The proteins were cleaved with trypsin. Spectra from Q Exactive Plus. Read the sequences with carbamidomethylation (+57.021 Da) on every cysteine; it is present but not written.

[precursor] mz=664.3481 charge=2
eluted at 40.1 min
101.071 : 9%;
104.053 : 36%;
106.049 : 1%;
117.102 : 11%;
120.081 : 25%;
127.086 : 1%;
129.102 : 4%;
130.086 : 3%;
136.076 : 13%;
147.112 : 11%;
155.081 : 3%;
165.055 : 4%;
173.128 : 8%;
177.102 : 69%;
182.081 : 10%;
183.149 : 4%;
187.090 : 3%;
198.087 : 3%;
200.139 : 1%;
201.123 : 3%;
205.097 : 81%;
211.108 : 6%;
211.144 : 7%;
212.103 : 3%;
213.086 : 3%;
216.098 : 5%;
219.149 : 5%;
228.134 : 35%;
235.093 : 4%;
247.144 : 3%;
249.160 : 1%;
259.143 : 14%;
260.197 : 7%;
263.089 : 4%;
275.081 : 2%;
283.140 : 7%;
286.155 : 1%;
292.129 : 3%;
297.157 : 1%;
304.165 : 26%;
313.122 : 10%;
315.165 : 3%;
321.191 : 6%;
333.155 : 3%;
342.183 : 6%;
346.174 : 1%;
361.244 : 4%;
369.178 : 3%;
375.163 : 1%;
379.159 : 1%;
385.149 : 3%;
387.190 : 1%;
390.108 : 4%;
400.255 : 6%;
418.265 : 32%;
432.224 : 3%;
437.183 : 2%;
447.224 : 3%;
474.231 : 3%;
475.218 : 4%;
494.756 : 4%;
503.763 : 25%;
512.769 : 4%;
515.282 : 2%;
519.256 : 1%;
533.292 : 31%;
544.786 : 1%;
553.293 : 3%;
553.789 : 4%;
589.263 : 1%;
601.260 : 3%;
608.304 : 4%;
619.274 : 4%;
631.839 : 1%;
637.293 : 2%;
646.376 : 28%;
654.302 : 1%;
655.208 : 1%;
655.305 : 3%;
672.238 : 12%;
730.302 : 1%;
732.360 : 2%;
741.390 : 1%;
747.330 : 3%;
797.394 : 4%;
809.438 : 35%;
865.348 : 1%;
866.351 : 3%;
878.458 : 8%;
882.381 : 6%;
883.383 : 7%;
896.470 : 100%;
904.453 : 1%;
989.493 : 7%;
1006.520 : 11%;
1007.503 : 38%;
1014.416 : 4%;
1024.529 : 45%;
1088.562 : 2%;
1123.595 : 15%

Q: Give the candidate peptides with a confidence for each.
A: GFVQSYIDGTLK (high)

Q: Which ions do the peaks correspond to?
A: 147.11 -> y(1); 260.20 -> y(2); 361.24 -> y(3); 418.27 -> y(4); 533.29 -> y(5); 646.38 -> y(6); 809.44 -> y(7); 896.47 -> y(8); 1024.53 -> y(9); 512.77 -> y(9)^2+; 1123.60 -> y(10); 205.10 -> b(2); 304.17 -> b(3); 432.22 -> b(4); 519.26 -> b(5); 129.10 -> y(1)-H2O; 130.09 -> y(1)-NH3; 400.26 -> y(4)-H2O; 515.28 -> y(5)-H2O; 878.46 -> y(8)-H2O; 1006.52 -> y(9)-H2O; 1007.50 -> y(9)-NH3; 503.76 -> y(9)-H2O^2+; 553.29 -> y(10)-H2O^2+; 553.79 -> y(10)-NH3^2+; 286.16 -> b(3)-H2O; 177.10 -> a(2); 198.09 -> internal QS-H2O; 200.14 -> internal VQ-CO; 216.10 -> internal QS; 219.15 -> internal FV-CO; 228.13 -> internal VQ; 247.14 -> internal FV; 297.16 -> internal VQS-H2O; 315.17 -> internal VQS; 379.16 -> internal QSY; 387.19 -> internal IDGT; 101.07 -> immonium Q; 120.08 -> immonium F; 136.08 -> immonium Y

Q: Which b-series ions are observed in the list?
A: b2, b3, b4 and b5.

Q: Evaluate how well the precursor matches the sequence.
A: The m/z should be 664.3483 in theory, so the error is -0.2 ppm.